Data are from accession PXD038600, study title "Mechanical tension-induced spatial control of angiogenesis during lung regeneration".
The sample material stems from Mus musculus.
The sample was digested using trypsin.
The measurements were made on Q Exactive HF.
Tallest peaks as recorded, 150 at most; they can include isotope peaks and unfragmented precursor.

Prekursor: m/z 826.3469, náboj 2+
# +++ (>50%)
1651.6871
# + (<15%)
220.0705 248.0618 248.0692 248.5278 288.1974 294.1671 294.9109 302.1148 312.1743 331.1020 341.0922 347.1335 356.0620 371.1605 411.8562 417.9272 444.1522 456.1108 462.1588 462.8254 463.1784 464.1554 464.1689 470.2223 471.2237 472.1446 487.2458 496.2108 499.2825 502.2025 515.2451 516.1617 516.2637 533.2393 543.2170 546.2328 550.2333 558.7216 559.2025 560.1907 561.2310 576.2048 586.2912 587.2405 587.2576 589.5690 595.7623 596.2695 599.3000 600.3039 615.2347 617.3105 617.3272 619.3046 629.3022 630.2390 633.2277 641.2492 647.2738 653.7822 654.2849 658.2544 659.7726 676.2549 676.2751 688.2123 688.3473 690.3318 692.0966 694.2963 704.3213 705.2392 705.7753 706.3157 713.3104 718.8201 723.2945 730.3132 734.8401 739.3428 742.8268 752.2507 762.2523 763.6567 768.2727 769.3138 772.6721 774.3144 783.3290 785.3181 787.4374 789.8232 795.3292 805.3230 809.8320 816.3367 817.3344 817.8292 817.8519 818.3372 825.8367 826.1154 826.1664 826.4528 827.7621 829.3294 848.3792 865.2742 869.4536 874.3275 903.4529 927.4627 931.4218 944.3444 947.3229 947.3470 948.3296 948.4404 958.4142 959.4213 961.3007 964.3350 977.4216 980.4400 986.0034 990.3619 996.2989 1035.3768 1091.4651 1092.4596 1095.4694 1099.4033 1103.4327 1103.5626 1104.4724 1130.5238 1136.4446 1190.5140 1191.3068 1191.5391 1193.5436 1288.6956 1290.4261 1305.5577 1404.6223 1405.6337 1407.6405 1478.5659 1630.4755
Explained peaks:
* 312.1743 = y2+ +HR
* 516.2637 = y4+ +GF
* 617.3105 = y5+ +T
* 688.3473 = y6+ +A
* 848.3792 = y7+ +C[Carbamidomethyl]
* 977.4216 = y8+ +E
* 1091.4651 = y9+ +N
* 546.2328 = y9++
* 1190.5140 = y10+ +V
* 595.7623 = y10++
* 1305.5577 = y11+ +D
* 1404.6223 = y12+ +V
* 248.0692 = b2+ +SC[Carbamidomethyl]
* 347.1335 = b3+ +V
* 462.1588 = b4+ +D
* 561.2310 = b5+ +V
* 964.3350 = b8+ +NEC[Carbamidomethyl]
* 1035.3768 = b9+ +A
* 1136.4446 = b10+ +T
* 294.1671 = y2-H2O+
* 599.3000 = y5-H2O+
* 587.2576 = y10-NH3++
* 694.2963 = y12-NH3++
* 774.3144 = y13-NH3++
* 444.1522 = b4-H2O+
* 543.2170 = b5-H2O+
* 658.2544 = b6-NH3+
* 947.3229 = b8-NH3+
* 220.0705 = a2+
* 817.3344 = parent-H2O++
* 817.8292 = parent-NH3++
* 1651.6871 = parent+
* 1092.4596 = y9+ isotope
* 1405.6337 = y12+ isotope
Sequence: SC[Carbamidomethyl]VDVNEC[Carbamidomethyl]ATGFHR
Confidence: high
Molecular formula: C66H102N22O24S2 | Precursor mass error: -5.2 ppm | Bonds covered: 10 of 13 | Observed mass: 1650.679 Da